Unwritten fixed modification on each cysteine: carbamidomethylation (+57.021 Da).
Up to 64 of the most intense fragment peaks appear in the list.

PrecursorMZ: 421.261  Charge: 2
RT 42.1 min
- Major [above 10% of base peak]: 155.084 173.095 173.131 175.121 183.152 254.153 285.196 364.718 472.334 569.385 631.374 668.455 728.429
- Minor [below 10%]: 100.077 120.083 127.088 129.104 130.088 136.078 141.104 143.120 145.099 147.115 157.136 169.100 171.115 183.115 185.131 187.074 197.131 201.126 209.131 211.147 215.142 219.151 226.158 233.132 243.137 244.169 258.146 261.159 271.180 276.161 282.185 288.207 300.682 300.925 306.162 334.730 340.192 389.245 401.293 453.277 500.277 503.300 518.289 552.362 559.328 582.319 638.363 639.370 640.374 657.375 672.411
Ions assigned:
129.104: y(1)-H2O
130.088: y(1)-NH3
147.115: y(1)
183.152: a(2)
211.147: b(2)
258.146: y(2)-H2O
276.161: y(2)
340.192: internal PIE
364.718: y(6)++
389.245: y(3)
453.277: b(4)
500.277: y(4)-H2O
518.289: y(4)
582.319: internal PIEIE
631.374: y(5)
728.429: y(6)
Potential peptides:
#1 LPIEIEK (prob. 0.99)
PTMs: none | Elemental formula: C39H68N8O12 | Share of listed intensity explained: 26% | Cleavages seen: 6 of 6 | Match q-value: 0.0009 | From protein: Uncharacterized protein (RAK27_14960, A0AAW9K5F7) | Order not shown by the fragments: none

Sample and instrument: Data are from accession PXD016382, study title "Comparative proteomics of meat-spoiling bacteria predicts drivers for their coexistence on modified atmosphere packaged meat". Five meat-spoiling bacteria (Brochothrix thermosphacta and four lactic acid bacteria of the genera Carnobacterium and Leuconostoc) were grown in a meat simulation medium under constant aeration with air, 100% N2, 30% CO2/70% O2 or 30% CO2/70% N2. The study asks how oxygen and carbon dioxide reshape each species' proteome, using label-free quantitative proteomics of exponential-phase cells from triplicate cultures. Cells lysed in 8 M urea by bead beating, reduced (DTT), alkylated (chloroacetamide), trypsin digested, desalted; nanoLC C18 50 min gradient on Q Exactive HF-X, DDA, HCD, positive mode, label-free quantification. The protease here was trypsin. Fragmentation was carried out by HCD, with Q Exactive HF-X as the instrument.